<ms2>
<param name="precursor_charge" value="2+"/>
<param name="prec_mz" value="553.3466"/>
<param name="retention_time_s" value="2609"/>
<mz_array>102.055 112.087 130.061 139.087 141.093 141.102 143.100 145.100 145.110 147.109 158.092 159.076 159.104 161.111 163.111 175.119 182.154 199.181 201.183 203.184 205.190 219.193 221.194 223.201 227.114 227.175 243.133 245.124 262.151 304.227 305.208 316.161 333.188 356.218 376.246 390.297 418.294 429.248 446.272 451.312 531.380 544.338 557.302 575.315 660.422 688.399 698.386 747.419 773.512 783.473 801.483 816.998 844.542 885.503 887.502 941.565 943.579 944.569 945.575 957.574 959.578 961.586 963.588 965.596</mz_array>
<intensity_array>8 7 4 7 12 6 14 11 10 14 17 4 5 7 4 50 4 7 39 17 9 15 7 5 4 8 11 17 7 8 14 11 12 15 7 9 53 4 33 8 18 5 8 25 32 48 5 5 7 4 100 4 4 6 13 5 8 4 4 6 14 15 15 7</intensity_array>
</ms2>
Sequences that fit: {"(itraq8)-LIEIASR": "95%"}
Mods: an iTRAQ 8-plex tag on the N-terminus
Chemical formula: C42[13C]7H88N13[15N]O14
Monoisotopic mass: 1104.6810 Da
Mass error: -2.1 ppm
Assignments: imm(E) 102.055, imm(R-NH3) 112.087, y1-NH3 158.092, AS internal 159.076, y1 175.119, IE internal 243.133, y2-NH3 245.124, y2 262.151, y3-NH3 316.161, y3 333.188, IEI internal 356.218, a1 390.297, b1 418.294, y4-NH3 429.248, y4 446.272, b2 531.380, parent-H2O++ 544.338, y5-H2O 557.302, y5 575.315, b3 660.422, y6 688.399, b4 773.512, b5 844.542

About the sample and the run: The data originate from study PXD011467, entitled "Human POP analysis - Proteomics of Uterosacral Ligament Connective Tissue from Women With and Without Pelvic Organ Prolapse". Species sampled: Homo sapiens. Sample conditions: material: uterosacral ligament connective tissue. The proteins underwent trypsin digestion. The experiment used Q Exactive as its mass spectrometer.